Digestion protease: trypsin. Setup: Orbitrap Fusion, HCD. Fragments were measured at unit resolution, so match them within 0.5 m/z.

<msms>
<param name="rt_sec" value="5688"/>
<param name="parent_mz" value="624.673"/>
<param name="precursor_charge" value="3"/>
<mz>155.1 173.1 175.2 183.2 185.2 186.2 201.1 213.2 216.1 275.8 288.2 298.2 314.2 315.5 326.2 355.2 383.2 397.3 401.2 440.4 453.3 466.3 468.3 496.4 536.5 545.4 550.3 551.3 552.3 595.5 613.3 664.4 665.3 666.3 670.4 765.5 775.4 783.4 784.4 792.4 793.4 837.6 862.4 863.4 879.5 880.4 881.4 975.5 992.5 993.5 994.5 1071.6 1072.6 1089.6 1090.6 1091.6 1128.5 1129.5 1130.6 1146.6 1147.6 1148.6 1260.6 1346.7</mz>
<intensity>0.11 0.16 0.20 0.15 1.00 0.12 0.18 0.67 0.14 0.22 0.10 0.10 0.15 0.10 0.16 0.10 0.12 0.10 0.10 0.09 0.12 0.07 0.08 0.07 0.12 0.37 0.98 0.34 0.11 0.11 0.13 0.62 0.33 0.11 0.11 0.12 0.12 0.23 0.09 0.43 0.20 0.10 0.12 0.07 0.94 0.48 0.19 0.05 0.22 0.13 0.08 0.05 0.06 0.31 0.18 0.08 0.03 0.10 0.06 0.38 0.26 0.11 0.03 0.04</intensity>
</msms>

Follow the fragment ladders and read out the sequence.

Given a precursor m/z of 624.673 and a charge of 3+, the neutral mass equals 1870.997 Da.

The y ladder begins at 19.018 (water plus a proton) and is read from the C-terminus:
y1 175.2: +156.2 = R
y3 453.3: +278.1 = a gap that could be D + Y, or F + M, or M + M(+15.99)
y4 550.3: +97.0 = P
y5 664.4: +114.1 = N
y6 792.4: +128.0 = K/Q
y7 879.5: +87.1 = S
y8 992.5: +113.0 = L/I
y9 1089.6: +97.1 = P
y10 1146.6: +57.0 = G
y12 1346.7: +200.1 = a gap that could be A + E, or C + P, or L/I + S, or T + V
Delta mass, final y ion to intact peptide (MH+): 525.3 = a gap, left open

b-ion ladder, read starting at the N-terminus, from a single proton (1.007):
b2 213.2: +212.2 = a gap that could be D + P, or L/I + V
b3 326.2: +113.0 = L/I
b4 397.3: +71.1 = A
b6 613.3: +216.0 = a gap that could be C + L/I, or D + T, or E + S
b8 783.4: +170.1 = a gap that could be A + V, or G + L/I

Joining the ladders at b 397.3 and y 1346.7: 129.0 = E
Joining the ladders at b 613.3 and y 1346.7: 87.0 = S
Joining the ladders at b 613.3 and y 1146.6: 113.1 = L/I

That gives {212.2}LAESLGPLS(K/Q)NP{278.1}R; these steps do not settle the rest. Any L could be I.

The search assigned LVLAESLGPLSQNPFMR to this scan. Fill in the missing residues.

212.2 = LV (calculated 212.152)
278.1 = FM (calculated 278.109)
Total: 1870.998 Da calculated, 1870.997 Da from the precursor.

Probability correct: 0.99
Annotation: y1 at 175.2; y3 at 453.3; y4 at 550.3; y4²⁺ at 275.8; y5 at 664.4; y6 at 792.4; y7 at 879.5; y7²⁺ at 440.4; y8 at 992.5; y9 at 1089.6; y9²⁺ at 545.4; y10 at 1146.6; y12 at 1346.7; b2 at 213.2; b3 at 326.2; b4 at 397.3; b6 at 613.3; b8 at 783.4; y2-H2O at 288.2; y7-NH3 at 862.4; y8-NH3 at 975.5; y9-H2O at 1071.6; y9-NH3 at 1072.6; y9-H2O²⁺ at 536.5; y10-H2O at 1128.5; y10-NH3 at 1129.5; a2 at 185.2; y4 isotope at 551.3; y5 isotope at 665.3; b8 isotope at 784.4; y6 isotope at 793.4; y7-NH3 isotope at 863.4; y7 isotope at 880.4; y9 isotope at 1090.6; y10-NH3 isotope at 1130.6; y10 isotope at 1147.6